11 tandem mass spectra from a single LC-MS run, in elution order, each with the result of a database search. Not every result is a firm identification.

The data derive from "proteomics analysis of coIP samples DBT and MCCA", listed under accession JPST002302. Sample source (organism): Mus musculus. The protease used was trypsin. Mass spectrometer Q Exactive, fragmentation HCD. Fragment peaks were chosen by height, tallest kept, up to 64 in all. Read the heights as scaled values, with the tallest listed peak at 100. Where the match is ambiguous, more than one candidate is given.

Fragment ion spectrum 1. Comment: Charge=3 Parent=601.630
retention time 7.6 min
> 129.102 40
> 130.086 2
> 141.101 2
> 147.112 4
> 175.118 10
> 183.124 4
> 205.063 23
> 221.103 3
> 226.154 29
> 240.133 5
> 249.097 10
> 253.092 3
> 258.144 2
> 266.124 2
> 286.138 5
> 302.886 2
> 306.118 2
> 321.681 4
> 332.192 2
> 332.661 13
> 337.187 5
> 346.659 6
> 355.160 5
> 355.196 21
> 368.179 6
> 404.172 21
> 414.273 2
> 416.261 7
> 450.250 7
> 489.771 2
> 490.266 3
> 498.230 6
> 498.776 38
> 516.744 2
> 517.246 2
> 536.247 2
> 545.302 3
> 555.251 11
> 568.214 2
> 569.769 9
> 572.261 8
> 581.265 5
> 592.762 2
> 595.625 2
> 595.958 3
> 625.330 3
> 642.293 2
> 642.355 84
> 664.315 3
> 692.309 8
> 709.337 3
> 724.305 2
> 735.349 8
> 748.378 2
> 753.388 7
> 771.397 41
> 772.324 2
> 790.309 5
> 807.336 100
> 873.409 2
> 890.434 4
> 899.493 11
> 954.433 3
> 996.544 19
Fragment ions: y1 175.118; b1 183.124; int. PK 226.154; int. KE-H2O 240.133; int. HD 253.092; int. KE 258.144; y5++ 321.681; int. PKE-H2O 337.187; b6++ 346.659; int. PEQ 355.160; int. PKE 355.196; b7++ 404.172; y3 416.261; y7++ 450.250; y8-H2O++ 489.771; y8-NH3++ 490.266; b4 498.230; y8++ 498.776; b9++ 516.744; b9++ iso1 517.246; y4 545.302; b5 555.251; b10-H2O++ 572.261; b10++ 581.265; p-H2O+++ 595.625; p-NH3+++ 595.958; y5-NH3 625.330; y5 642.355; a6 664.315; b6 692.309; y12-NH3++ 709.337; y6-H2O 753.388; y6 771.397; b7-NH3 790.309; b7 807.336; y7 899.493; y8 996.544
Proposed peptide: (+26.02)-RGEEGHDPKEPEQLR
ID confidence: 85%
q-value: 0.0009

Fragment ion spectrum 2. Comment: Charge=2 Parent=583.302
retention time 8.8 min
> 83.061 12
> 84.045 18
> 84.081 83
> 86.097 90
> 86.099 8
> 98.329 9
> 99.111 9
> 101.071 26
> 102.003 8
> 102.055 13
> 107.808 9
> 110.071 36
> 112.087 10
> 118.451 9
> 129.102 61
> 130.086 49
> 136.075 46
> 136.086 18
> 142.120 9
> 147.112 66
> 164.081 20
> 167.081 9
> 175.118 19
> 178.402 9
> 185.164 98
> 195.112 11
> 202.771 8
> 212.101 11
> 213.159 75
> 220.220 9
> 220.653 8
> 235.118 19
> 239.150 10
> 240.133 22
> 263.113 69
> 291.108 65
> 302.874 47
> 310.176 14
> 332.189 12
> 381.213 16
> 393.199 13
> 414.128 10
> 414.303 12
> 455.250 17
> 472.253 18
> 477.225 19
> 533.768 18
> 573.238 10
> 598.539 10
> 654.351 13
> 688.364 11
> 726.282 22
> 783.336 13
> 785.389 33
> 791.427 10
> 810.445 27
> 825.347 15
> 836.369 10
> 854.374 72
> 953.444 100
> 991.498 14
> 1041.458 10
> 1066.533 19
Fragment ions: immonium Q-NH3 84.045; immonium K-NH3 84.081; immonium L/I 86.097; immonium Q 101.071; immonium H 110.071; y1-H2O 129.102; y1-NH3 130.086; immonium Y 136.075; y1 147.112; a2 185.164; b2 213.159; y2 310.176; y3 381.213; b7++ 393.199; y8++ 477.225; y9++ 533.768; y6 783.336; b7 785.389; y7-H2O 836.369; y7 854.374; y8 953.444; y9 1066.533
Proposed peptide: VLVAQHDAYK and a sodium ion in place of a proton (+21.982 Da), position not fixed by the fragments
ID confidence: 90%

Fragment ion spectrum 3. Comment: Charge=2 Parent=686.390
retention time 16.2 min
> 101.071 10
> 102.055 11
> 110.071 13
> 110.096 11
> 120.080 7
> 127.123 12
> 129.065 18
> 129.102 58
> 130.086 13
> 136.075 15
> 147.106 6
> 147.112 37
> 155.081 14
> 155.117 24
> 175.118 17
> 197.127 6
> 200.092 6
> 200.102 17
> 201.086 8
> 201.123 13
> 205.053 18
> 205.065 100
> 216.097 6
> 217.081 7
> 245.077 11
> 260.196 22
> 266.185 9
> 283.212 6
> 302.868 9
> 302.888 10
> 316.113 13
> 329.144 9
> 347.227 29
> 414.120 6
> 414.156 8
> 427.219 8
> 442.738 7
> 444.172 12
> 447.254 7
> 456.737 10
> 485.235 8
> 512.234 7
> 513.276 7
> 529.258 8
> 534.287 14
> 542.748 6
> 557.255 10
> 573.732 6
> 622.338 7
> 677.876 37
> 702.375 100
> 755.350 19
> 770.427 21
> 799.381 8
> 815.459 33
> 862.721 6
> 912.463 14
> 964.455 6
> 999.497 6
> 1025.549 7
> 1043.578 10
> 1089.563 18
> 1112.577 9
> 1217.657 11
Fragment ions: immonium E 102.055; a1 127.123; y1-H2O 129.102; y1-NH3 130.086; y1 147.112; b1 155.117; y2 260.196; b2-NH3 266.185; b2 283.212; y3 347.227; b7++ 456.737; b8++ 513.276; p-NH3++ 677.876; b6 799.381; b7 912.463; b8 1025.549; y9 1089.563; b9 1112.577; y10 1217.657
Proposed peptide: (+26.02)-KKEEEELISLK
ID confidence: 85%
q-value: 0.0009

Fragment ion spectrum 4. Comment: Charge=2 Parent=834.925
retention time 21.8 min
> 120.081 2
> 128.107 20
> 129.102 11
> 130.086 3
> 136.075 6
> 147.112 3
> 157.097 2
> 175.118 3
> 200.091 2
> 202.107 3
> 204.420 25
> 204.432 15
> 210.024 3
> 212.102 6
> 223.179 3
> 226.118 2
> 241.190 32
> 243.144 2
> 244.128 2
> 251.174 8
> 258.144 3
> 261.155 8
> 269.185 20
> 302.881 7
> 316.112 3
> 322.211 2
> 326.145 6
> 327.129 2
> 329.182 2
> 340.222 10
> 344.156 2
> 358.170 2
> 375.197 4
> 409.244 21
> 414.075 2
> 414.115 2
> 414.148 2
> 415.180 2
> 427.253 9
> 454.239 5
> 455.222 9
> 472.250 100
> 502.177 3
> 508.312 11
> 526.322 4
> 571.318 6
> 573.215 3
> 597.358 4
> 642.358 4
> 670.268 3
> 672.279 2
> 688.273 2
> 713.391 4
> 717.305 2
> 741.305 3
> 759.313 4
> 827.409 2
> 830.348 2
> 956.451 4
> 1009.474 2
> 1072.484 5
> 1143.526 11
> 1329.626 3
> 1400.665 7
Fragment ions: a1 128.107; y1-H2O 129.102; y1-NH3 130.086; y1 147.112; int. PN 212.102; a2 241.190; y2-H2O 243.144; y2-NH3 244.128; b2-H2O 251.174; int. ASV 258.144; y2 261.155; b2 269.185; int. DEA 316.112; b3-H2O 322.211; int. PNN 326.145; int. ASVA 329.182; b3 340.222; y3-NH3 358.170; y3 375.197; b4-H2O 409.244; b4 427.253; y4-H2O 454.239; y4-NH3 455.222; y4 472.250; b5-H2O 508.312; b5 526.322; y5 571.318; b6 597.358; y6 642.358; y7 713.391; b8 827.409; b9 956.451; b10-H2O 1009.474; y10 1072.484; y11 1143.526; y13 1329.626; y14 1400.665
Proposed peptide: (+42.01)-LIASVADDEAAVPNNK
ID confidence: 80%

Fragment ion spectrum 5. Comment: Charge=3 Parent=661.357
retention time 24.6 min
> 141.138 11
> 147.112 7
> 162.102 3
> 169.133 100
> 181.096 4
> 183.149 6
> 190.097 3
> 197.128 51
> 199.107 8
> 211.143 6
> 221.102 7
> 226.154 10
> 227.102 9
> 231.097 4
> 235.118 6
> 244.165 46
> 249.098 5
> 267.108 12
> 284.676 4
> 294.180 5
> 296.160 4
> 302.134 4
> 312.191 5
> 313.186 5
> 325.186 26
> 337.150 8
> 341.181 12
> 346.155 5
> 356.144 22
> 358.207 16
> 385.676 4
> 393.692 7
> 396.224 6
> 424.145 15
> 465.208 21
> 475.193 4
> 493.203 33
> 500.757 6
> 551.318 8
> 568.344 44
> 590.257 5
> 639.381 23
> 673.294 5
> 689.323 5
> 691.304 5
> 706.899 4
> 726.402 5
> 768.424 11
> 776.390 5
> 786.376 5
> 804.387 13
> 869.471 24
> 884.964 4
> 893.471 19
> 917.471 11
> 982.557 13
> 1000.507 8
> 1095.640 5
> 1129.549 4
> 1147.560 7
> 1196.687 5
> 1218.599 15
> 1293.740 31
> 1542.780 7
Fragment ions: y1 147.112; a2 169.133; int. PT-H2O 181.096; int. PL-CO 183.149; b2 197.128; int. PT 199.107; int. PL 211.143; y2-H2O 226.154; int. PE 227.102; int. TE 231.097; int. HP 235.118; y2 244.165; int. EH-H2O 249.098; int. EH 267.108; y5++ 284.676; b3 294.180; int. TEA 302.134; int. PTL 312.191; int. PLN 325.186; y3-NH3 341.181; int. PEE 356.144; y3 358.207; b7++ 393.692; int. APLN 396.224; int. EHPT 465.208; int. PEEH 493.203; b9++ 500.757; y5-NH3 551.318; y5 568.344; int. PEEHP 590.257; y6 639.381; b6 689.323; int. PEEHPT 691.304; y13-H2O++ 706.899; y7 768.424; b7 786.376; y8 869.471; y16-NH3++ 884.964; y16++ 893.471; y9 982.557; b9 1000.507; y10 1095.640; y11 1196.687; y12 1293.740
Proposed peptide: (+26.02)-VAPEEHPTLLTEAPLNPK
ID confidence: 85%
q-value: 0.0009

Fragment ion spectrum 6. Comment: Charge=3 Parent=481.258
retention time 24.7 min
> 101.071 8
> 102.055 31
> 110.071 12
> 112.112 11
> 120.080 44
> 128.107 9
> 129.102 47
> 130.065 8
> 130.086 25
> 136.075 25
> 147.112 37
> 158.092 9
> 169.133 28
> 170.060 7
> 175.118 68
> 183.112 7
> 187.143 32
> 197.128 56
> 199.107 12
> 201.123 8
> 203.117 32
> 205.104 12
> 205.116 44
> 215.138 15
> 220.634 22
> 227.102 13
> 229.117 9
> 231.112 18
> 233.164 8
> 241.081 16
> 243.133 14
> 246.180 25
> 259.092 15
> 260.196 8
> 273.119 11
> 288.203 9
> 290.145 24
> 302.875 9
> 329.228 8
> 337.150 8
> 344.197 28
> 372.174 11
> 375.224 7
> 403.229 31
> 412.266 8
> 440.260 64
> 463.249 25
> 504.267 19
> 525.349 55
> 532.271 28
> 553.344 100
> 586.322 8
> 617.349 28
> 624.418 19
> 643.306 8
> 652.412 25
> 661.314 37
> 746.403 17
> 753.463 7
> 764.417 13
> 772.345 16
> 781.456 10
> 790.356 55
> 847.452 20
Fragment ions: immonium Q 101.071; immonium E 102.055; y1-NH3 158.092; y1 175.118; b3++ 220.634; y2-NH3 273.119; y2 290.145; int. EEL 372.174; y3 403.229; a3 412.266; b3 440.260; a4 525.349; y4 532.271; b4 553.344; a5 624.418; y5-H2O 643.306; b5 652.412; y5 661.314; a6 753.463; y6-H2O 772.345; b6 781.456; y6 790.356
Proposed peptide: (+42.01)-RIQLVEEELDR
ID confidence: 80%

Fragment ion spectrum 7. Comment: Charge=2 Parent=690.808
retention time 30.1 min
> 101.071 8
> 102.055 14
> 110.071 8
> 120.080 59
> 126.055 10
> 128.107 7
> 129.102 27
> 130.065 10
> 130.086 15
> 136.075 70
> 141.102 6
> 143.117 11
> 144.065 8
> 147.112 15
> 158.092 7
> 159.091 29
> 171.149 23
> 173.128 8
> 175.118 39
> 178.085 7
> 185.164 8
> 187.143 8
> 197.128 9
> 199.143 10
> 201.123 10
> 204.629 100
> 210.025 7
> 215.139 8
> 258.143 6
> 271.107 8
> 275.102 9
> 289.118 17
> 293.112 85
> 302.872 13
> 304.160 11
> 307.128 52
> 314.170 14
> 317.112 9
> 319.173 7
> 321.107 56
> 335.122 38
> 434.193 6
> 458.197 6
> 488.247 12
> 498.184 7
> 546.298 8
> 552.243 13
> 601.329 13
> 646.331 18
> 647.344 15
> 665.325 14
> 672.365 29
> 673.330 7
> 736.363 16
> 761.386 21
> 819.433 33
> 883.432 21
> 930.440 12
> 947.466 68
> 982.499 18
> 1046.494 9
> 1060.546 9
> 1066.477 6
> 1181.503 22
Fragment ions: immonium E 102.055; immonium F 120.080; immonium Y 136.075; a1 144.065; y1-NH3 158.092; y1 175.118; y2 304.160; a2 307.128; b2-H2O 317.112; b2 335.122; y4-CH4SO 488.247; b3 498.184; y4 552.243; y5-CH4SO 601.329; y5 665.325; y6-CH4SO 672.365; y6 736.363; y7-CH4SO 819.433; y7 883.432; y8-CH4SO 982.499; y8 1046.494
Proposed peptide: (+42.01)-EYYFAITM(+15.99)ER
ID confidence: 85%
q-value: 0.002

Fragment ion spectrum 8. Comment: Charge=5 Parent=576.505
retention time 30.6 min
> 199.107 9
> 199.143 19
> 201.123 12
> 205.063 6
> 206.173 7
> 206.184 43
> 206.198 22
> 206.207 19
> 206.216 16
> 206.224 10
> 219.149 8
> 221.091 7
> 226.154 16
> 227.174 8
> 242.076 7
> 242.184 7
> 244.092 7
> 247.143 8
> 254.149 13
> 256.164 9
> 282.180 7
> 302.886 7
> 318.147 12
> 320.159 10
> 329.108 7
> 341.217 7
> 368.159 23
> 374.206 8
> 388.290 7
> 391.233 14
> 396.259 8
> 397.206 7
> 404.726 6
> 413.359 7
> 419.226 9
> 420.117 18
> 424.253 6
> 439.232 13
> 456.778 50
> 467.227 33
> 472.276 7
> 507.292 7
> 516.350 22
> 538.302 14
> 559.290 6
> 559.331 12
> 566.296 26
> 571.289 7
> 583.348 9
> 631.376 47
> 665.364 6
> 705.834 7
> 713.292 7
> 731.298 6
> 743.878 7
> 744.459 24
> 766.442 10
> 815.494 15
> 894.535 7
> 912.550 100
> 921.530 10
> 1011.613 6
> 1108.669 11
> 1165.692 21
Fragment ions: int. PT 199.107; b2 199.143; int. M(+15.99)G 205.063; int. FV-CO 219.149; int. GY 221.091; int. LK 242.184; int. N(+0.98)GA 244.092; int. FV 247.143; int. GPV 254.149; b3 256.164; int. PAI 282.180; int. IM(+15.99)G 318.147; int. VGY 320.159; int. GYF 368.159; y3 388.290; a4 391.233; int. PAIN(+0.98) 397.206; b4 419.226; int. SGC(+57.02)D 420.117; y9++ 456.778; int. VGYF 467.227; y5 516.350; a5 538.302; b5 566.296; y12++ 583.348; y6 631.376; b6 665.364; y7 744.459; y8 815.494; y9 912.550; y10 1011.613; y11 1108.669; y12 1165.692
Proposed peptide: VVGYFVSGC(+57.02)DPTIM(+15.99)GIGPVPAIN(+0.98)GALKK picked at isotope +1
ID confidence: 75%

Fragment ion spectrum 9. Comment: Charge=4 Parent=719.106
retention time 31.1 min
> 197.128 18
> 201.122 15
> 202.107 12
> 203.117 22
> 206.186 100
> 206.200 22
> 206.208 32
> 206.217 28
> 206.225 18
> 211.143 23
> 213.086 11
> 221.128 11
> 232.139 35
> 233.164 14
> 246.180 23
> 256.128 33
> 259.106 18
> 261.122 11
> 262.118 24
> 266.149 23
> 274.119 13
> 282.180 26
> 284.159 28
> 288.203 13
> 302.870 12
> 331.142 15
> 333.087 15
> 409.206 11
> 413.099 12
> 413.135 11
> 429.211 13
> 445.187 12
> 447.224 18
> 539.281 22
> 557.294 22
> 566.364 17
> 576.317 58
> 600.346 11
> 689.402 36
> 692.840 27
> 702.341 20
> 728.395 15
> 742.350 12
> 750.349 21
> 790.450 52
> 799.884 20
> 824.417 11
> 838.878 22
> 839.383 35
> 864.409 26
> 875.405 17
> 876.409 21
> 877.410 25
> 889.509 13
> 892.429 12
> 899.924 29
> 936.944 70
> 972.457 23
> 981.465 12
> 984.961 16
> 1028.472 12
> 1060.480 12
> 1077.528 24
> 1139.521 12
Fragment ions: y2 246.180; b3-H2O 256.128; int. PSV-H2O 266.149; int. PLA 282.180; int. PSV 284.159; int. LGC(+57.02) 331.142; int. PSVY 447.224; b6-H2O 539.281; b6 557.294; y5 576.317; y6 689.402; b7-H2O 702.341; y15-NH3++ 750.349; y7 790.450; y16++ 838.878; y16++ iso1 839.383; y8 889.509; y18++ 936.944; y19++ 972.457; y21++ 1077.528
Proposed peptide: TTAPSVYPLAPVC(+57.02)GDTTGSSVTLGC(+57.02)LVK and a sodium ion in place of a proton (+21.982 Da), position not fixed by the fragments
ID confidence: 40%

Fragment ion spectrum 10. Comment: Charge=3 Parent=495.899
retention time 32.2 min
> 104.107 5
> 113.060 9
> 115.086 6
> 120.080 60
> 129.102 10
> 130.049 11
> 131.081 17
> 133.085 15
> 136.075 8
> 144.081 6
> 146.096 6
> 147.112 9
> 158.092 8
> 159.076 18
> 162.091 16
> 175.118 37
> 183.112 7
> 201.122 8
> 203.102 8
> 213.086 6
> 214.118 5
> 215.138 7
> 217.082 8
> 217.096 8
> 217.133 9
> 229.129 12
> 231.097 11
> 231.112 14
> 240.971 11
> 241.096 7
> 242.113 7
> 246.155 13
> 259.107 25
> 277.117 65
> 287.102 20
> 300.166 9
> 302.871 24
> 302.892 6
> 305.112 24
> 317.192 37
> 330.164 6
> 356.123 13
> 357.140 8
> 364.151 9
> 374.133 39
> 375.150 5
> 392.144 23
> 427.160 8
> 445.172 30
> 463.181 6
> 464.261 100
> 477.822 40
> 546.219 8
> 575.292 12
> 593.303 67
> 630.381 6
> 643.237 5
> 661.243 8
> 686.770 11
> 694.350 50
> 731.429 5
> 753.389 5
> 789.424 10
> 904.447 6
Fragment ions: immonium F 120.080; a1 130.049; int. SA-CO 131.081; y1-NH3 158.092; int. SA 159.076; y1 175.118; int. TE-CO 203.102; int. TE-H2O 213.086; int. LT 215.138; int. TD 217.082; y2-NH3 229.129; int. TE 231.097; y2 246.155; a2 277.117; b2-H2O 287.102; y3-NH3 300.166; b2 305.112; y3 317.192; int. TDL 330.164; a3 364.151; b3-H2O 374.133; int. SATD 375.150; b3 392.144; b4-H2O 445.172; b4 463.181; y4 464.261; b5-H2O 546.219; y5-H2O 575.292; y5 593.303; b6-H2O 661.243; y6 694.350; y7-H2O 789.424; y8-H2O 904.447
Proposed peptide: (+42.01)-DFSATDLTEFAAR
ID confidence: 90%
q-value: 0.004

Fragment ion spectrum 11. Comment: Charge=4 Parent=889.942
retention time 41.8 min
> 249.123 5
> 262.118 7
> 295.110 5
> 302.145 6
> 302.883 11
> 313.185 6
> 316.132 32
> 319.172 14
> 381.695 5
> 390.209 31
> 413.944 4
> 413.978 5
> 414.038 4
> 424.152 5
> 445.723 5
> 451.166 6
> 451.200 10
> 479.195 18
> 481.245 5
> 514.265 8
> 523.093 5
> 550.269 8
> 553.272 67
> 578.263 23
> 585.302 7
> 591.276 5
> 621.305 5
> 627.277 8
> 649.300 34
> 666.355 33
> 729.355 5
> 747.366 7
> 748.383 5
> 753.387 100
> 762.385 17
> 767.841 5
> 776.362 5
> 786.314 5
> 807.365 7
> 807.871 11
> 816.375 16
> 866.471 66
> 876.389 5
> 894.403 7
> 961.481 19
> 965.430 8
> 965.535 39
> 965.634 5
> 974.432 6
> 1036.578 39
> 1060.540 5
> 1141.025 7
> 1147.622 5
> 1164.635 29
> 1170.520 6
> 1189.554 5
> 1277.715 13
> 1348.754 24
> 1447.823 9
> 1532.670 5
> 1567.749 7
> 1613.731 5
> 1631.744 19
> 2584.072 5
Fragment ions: int. TF 249.123; int. FN 262.118; y3-NH3 302.145; int. AIQ 313.185; int. PAM(+15.99) 316.132; y3 319.172; y4 390.209; int. PAM(+15.99)Y 479.195; y5 553.272; int. PAM(+15.99)YV 578.263; b10-H2O++ 627.277; int. PAM(+15.99)YVA 649.300; y6 666.355; y7 753.387; b13-H2O++ 807.365; b13-H2O++ iso1 807.871; b13++ 816.375; y8 866.471; b7-H2O 876.389; b7 894.403; b16-NH3++ 965.430; y9 965.535; y10 1036.578; y11 1164.635; b9 1170.520; y12 1277.715; y13 1348.754; y14 1447.823; b12 1532.670; b13-H2O 1613.731; b13 1631.744
Proposed peptide: EKM(+31.99)TQIMFETFNVPAM(+15.99)YVAIQAVLSLYASGR
ID confidence: 50%
Alternatives: EKMTQIM(+31.99)FETFNVPAM(+15.99)YVAIQAVLSLYASGR, 35%
Same sequence; the site is what is uncertain.